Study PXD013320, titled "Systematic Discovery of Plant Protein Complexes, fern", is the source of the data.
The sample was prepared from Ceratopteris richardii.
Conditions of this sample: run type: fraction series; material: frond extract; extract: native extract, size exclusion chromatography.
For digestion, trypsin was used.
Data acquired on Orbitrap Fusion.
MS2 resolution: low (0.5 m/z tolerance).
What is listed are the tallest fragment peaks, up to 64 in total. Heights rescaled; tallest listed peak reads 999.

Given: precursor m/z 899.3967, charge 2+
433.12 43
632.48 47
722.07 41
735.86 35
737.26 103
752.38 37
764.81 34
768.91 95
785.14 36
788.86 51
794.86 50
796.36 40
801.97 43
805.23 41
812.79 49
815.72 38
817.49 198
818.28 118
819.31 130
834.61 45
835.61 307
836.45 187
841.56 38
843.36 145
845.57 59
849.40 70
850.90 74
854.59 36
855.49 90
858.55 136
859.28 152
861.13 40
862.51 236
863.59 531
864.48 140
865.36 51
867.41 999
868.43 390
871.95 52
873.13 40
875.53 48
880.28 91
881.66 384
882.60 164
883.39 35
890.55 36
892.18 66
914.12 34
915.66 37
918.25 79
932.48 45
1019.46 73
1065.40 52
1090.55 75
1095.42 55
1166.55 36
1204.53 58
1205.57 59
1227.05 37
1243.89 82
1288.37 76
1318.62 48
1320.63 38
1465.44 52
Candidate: M[Oxidation]NAM[Oxidation]NNASDNASELKR
Probability correct: 90%
Mods: oxidation on M1 and oxidation on M4; Monoisotopic mass: 1796.7781 Da; Error: +0.4 ppm; Bond coverage: 9 of 15; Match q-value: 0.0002; Protein: F-ATPase gamma subunit (KP509_22G059100, A0A8T2S5K9); Position in protein: 339-354; Organism: Ceratopteris richardii; Order not shown by the fragments: M1-N2, A3-M4, S12-R16
Annotated peaks:
632.48	y5
817.49	y7
932.48	y8
1019.46	y9
1090.55	y10
1204.53	y11
1318.62	y12
768.91	y14^2+
1095.42	b10
1166.55	b11
849.40	b8-NH3
890.55	precursor-H2O^2+